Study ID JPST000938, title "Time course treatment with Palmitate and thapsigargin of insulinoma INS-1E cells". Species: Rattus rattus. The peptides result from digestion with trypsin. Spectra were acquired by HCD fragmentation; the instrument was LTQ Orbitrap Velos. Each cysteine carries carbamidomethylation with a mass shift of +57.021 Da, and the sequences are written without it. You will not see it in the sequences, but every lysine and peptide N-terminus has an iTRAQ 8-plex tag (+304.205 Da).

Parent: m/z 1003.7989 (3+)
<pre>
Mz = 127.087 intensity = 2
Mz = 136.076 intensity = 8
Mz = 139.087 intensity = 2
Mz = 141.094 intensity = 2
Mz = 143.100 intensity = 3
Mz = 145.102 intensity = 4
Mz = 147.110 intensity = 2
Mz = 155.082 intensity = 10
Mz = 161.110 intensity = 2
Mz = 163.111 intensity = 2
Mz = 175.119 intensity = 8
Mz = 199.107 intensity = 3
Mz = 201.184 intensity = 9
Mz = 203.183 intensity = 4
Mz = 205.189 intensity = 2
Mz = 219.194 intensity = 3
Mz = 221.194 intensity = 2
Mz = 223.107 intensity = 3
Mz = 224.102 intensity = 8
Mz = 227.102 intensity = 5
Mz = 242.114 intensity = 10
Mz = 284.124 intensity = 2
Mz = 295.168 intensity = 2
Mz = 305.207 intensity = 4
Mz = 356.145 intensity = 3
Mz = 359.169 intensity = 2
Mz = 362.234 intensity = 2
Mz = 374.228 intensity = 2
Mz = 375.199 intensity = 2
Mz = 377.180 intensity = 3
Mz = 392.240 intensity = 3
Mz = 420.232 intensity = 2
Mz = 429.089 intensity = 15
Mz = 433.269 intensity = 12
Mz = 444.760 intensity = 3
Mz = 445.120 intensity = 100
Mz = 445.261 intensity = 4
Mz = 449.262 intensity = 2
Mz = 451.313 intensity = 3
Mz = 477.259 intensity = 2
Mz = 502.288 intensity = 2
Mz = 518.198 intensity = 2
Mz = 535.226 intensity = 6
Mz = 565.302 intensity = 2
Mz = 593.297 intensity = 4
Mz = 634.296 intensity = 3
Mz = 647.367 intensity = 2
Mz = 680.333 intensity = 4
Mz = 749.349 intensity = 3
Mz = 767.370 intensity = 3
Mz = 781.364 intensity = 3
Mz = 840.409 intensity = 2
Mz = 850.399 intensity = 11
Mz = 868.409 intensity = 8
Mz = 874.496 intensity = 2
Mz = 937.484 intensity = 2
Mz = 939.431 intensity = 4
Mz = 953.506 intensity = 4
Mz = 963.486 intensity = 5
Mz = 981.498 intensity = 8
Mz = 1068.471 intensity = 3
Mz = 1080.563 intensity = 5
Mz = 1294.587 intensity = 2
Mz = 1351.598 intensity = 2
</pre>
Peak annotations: 175.119 y1 +R; 375.199 y3 +AE; 535.226 y4 +C; 634.296 y5 +V; 781.364 y6 +F; 939.431 y8 +GT; 1068.471 y9 +E; 1294.587 y11 +PE; 1351.598 y12 +G; 433.269 b1 +Q; 593.297 b2 +C; 680.333 b3 +S; 767.370 b4 +S; 868.409 b5 +T; 981.498 b6 +L; 1080.563 b7 +V; 518.198 y4-NH3; 749.349 b4-H2O; 850.399 b5-H2O; 963.486 b6-H2O; 565.302 a2; 840.409 a5; 953.506 a6; 224.102 internal PGS-H2O; 242.114 internal PGS; 284.124 internal GPE; 356.145 internal PEE; 136.076 imm Y; 305.207 whole tag
Interpretation: QCSSTLVPGSYSSGPEEGTFVCAER (prob. 0.99)
Mods: only the fixed ones; Formula: C119[13C]7H197N34[15N]O46S2; Calculated monoisotopic mass: 3008.3799 Da; Explained intensity: 40%; Bonds covered: 16 of 24; Precursor neutral mass: 3008.375 Da; Residues the ladder does not order: P8-S13, P15-E16, G18-T19, A23-E24